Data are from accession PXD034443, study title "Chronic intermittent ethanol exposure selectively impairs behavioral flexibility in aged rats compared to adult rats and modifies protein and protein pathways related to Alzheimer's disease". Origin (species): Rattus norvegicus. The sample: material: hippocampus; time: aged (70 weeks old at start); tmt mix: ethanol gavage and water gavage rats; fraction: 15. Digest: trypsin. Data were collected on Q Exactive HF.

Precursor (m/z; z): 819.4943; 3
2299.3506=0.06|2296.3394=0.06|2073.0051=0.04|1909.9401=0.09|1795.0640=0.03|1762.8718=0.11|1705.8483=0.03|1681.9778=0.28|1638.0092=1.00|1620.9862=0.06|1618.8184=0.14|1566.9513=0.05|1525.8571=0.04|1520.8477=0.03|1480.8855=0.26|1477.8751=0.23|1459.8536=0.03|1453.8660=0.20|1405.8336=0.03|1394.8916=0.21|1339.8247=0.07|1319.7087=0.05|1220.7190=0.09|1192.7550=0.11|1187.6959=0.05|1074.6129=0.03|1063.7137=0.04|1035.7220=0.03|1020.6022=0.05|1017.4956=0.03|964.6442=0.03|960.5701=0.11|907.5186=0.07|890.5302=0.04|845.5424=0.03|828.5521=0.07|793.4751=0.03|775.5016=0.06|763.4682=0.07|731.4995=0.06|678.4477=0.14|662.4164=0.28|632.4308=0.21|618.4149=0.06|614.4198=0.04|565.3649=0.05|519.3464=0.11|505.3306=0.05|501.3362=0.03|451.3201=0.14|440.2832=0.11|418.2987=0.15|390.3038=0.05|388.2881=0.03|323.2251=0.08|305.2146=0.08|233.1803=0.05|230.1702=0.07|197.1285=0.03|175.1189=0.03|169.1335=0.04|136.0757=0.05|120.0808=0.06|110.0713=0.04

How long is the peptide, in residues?
The peptide has 14 residues.

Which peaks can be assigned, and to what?
662.4164 -> y3 | 1681.9778 -> b10 | 1453.8660 -> b8 | 451.3201 -> y1 | 1192.7550 -> b6 | 305.2146 -> whole tag | 1339.8247 -> b7 | 120.0808 -> immonium F | 775.5016 -> y4 | 565.3649 -> y2 | 1566.9513 -> b9 | 1063.7137 -> b5 | 890.5302 -> y5 | 1795.0640 -> b11 | 964.6442 -> b4 | 1035.7220 -> a5

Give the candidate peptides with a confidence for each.
[+304.2071]-K[+304.2071]LGGVEFNIDLPNK[+304.2071], probability 0.95

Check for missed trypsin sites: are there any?
1 (after K1).

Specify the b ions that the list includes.
b4, b5, b6, b7, b8, b9, b10 and b11.

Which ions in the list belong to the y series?
y1, y2, y3, y4 and y5.

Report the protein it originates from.
Copper transport protein ATOX1 (Atox1, Q9WUC4), residues 25 to 38.